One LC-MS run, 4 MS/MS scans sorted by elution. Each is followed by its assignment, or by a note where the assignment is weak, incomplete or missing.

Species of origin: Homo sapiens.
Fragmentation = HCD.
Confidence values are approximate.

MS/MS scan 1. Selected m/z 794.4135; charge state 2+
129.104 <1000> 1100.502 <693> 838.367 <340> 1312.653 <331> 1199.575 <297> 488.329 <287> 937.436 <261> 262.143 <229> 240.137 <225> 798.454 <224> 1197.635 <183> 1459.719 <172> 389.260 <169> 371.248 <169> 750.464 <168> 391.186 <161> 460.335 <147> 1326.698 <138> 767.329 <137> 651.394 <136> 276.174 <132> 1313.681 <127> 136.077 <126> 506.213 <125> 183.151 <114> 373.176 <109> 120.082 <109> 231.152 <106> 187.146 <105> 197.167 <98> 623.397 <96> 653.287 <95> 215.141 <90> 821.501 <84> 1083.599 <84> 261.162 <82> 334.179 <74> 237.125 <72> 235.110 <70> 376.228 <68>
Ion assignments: imm F 120.082, imm Y 136.077, int. FL 261.162, y2 262.143, b2 276.174, int. YVA 334.179, b3-H2O 371.248, y3-H2O 373.176, int. LVY 376.228, b3 389.260, y3 391.186, a4 460.335, b4 488.329, y4 506.213, a5 623.397, b5 651.394, y5 653.287, b6 750.464, y6 767.329, b7 821.501, y7 838.367, y8 937.436, y9 1100.502, b10 1197.635, y10 1199.575, y11 1312.653, b11 1326.698, y12 1459.719
Call: KFLVYVANFDEKD
Estimated probability: 99%
Modifications: none

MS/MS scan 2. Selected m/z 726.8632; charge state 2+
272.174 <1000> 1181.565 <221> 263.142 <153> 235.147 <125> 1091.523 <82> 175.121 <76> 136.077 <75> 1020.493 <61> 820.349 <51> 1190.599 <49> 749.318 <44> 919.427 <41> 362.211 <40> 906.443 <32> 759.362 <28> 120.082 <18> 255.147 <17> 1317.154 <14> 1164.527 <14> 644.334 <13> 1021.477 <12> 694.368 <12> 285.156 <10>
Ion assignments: imm F 120.082, imm Y 136.077, y1 175.121, a2 235.147, y2-NH3 255.147, b2 263.142, y2 272.174, int. VAN 285.156, b3 362.211, y5 644.334, b6 694.368, y6 759.362, y7 906.443, y8 1020.493, y9 1091.523, b10-NH3 1164.527, b10 1181.565, y10 1190.599
Call: VYVANFDEKDPR
Estimated probability: 99%
Modifications: none

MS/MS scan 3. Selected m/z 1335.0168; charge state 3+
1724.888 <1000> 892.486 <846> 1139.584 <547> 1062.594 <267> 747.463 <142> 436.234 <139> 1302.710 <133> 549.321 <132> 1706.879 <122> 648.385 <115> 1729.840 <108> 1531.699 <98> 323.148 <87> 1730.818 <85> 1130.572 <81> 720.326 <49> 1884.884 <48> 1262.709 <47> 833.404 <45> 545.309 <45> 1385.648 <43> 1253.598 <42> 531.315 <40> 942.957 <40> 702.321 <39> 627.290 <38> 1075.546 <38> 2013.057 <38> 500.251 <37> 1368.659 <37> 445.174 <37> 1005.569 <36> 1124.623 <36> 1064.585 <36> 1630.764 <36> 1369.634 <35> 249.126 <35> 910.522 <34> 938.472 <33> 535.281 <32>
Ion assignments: y5 535.281, y8 892.486, y9 1005.569, y10 1062.594, y12 1262.709, y16-H2O 1706.879, y16 1724.888
Call: (+43.01)-LVGNKC(+57.02)DLTTKKVVDYTTAKEFADSLGIPFLETSAK
Estimated probability: 60%

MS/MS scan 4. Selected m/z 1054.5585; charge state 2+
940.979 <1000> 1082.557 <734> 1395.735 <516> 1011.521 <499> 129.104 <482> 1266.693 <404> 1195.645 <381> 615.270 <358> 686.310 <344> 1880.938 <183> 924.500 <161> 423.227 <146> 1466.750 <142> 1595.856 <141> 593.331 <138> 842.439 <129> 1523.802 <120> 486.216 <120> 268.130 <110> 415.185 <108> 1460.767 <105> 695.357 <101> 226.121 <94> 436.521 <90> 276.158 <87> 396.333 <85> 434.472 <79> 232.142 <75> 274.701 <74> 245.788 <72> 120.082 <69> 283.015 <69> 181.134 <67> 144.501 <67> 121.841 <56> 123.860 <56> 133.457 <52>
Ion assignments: imm F 120.082, y1-H2O 129.104, y2 276.158, int. PSTE 415.185, y3 423.227, y5 593.331, int. PSTEAE 615.270, b8 842.439, y8 924.500, y18++ 940.979, y9 1011.521, y10 1082.557, y11 1195.645, y12 1266.693, y13 1395.735, y14 1466.750, y18 1880.938
Call: KVPSTEAEALASSLMGLFEK
Estimated probability: 99%
Modifications: none